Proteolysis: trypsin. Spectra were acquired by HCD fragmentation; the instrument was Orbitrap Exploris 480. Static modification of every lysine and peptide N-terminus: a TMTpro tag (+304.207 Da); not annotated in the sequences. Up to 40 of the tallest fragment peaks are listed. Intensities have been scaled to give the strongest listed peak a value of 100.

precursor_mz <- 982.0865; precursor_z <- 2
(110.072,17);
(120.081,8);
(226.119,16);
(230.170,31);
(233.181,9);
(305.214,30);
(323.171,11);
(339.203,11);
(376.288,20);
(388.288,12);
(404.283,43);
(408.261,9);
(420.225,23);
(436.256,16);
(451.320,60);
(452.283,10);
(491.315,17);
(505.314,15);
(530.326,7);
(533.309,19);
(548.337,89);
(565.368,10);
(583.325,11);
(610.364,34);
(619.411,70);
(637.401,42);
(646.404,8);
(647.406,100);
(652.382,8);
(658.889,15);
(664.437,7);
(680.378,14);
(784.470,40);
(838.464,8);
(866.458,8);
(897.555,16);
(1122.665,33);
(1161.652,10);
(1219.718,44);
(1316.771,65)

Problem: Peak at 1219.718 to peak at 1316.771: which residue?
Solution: That is a gap of 97.053, so it matches proline (P) (residue mass 97.053).

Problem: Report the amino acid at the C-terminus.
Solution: K, that is, lysine.

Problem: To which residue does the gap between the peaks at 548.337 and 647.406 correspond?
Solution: Peak-to-peak difference 99.069; matches valine (V), residue mass 99.068.

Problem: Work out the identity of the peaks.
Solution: imm F = 120.081 | int(PQ) = 226.119 | whole tag = 305.214 | int(PPQ) = 323.171 | int(PQI) = 339.203 | a1 = 376.288 | b1 = 404.283 | int(PPPQ) = 420.225 | int(PPQI) = 436.256 | y1 = 451.320 | b2 = 491.315 | b3-H2O = 530.326 | int(PPPQI) = 533.309 | b3 = 548.337 | int(PPQIF) = 583.325 | y7++ = 610.364 | a4 = 619.411 | y2 = 637.401 | b4 = 647.406 | y8++ = 658.889 | int(PPPQIF) = 680.378 | y3 = 784.470 | y4 = 897.555 | y6 = 1122.665 | y7 = 1219.718 | y8 = 1316.771

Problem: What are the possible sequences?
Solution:
- VSGVPPPQIFWK | confident

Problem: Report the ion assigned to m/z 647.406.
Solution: At m/z 647.406: b4, corresponding to the first 4 residues (VSGV), charge 1+.

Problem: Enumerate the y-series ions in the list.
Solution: y1, y2, y3, y4, y6, y7 and y8.